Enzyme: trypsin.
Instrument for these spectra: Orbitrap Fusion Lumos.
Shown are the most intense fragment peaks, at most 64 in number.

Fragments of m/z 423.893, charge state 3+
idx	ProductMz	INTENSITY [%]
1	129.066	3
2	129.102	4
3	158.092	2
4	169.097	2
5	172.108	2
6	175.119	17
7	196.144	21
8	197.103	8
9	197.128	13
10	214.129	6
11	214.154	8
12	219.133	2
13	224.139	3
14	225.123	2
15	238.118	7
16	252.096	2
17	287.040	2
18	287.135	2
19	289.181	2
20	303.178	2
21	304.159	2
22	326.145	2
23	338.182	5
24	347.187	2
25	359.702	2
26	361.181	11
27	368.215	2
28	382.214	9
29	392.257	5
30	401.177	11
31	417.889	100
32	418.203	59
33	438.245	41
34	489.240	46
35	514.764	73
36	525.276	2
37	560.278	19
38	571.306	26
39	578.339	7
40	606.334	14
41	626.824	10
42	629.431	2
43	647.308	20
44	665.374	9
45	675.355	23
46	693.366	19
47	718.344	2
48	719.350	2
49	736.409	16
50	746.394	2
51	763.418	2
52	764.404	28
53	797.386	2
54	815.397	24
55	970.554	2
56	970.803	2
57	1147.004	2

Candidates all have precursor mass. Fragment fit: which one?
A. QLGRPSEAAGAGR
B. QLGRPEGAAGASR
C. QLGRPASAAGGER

C, QLGRPASAAGGER.

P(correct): 99%
Assignments:
mz,ion
129.07,int. AG
158.09,y1-NH3
169.10,int. PA
175.12,y1
214.13,int. GR
214.15,a2
219.13,b4-H2O^2
224.14,b2-H2O
225.12,b2-NH3
287.14,y2-NH3
303.18,b6-H2O^2
304.16,y2
347.19,b7-NH3^2
361.18,y3
382.21,b8-H2O^2
401.18,y4-NH3
417.89,prec-H2O^3
418.20,y4
438.25,b4-NH3
489.24,y5
514.76,y11^2
560.28,y6
571.31,y12^2
606.33,b6-NH3
647.31,y7
693.37,b7-NH3
718.34,y8
763.42,b8-H2O
764.40,b8-NH3
797.39,y9-H2O
815.40,y9